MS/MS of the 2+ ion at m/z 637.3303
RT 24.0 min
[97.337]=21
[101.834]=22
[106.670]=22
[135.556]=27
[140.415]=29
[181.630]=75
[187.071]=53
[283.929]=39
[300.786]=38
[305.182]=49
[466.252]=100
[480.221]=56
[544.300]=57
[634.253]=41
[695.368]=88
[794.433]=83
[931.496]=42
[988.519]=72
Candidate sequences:
#1 GEVGHVYNIGTK (confidence 0.99)
Monoisotopic mass: 1272.6463 Da | Bonds covered: 6 of 11 | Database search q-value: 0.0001 | Protein match: Trifunctional UDP-glucose 4,6-dehydratase/UDP-4-keto-6-deoxy-D-glucose 3,5-epimerase/UDP-4-keto-L-rhamnose-reductase RHM1 (RHM1, Q9SYM5) | Species: Arabidopsis thaliana | Neutral mass: 1272.646 Da | Stretches of unproven order: G1-E2, Y7-I9, G10-K12
Fragment matches:
[97.337]=21 (unassigned)
[101.834]=22 (unassigned)
[106.670]=22 (unassigned)
[135.556]=27 (unassigned)
[140.415]=29 (unassigned)
[181.630]=75 (unassigned)
[187.071]=53 (b2)
[283.929]=39 (unassigned)
[300.786]=38 (unassigned)
[305.182]=49 (y3)
[466.252]=100 (y8++)
[480.221]=56 (b5)
[544.300]=57 (y10++)
[634.253]=41 (unassigned)
[695.368]=88 (y6)
[794.433]=83 (y7)
[931.496]=42 (y8)
[988.519]=72 (y9)

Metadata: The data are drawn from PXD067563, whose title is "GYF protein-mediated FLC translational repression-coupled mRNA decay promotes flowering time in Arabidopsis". Sampled organism(s): Arabidopsis thaliana. Experimental condition: material: seedlings; time: 1 week old; genotype: wild type; treatment: GFP-Trap pull-down; extract: GFP-Trap immunoprecipitate, on-bead digest. Proteins were proteolysed with trypsin. Peptides were fragmented with HCD and the spectra were recorded on Orbitrap Eclipse.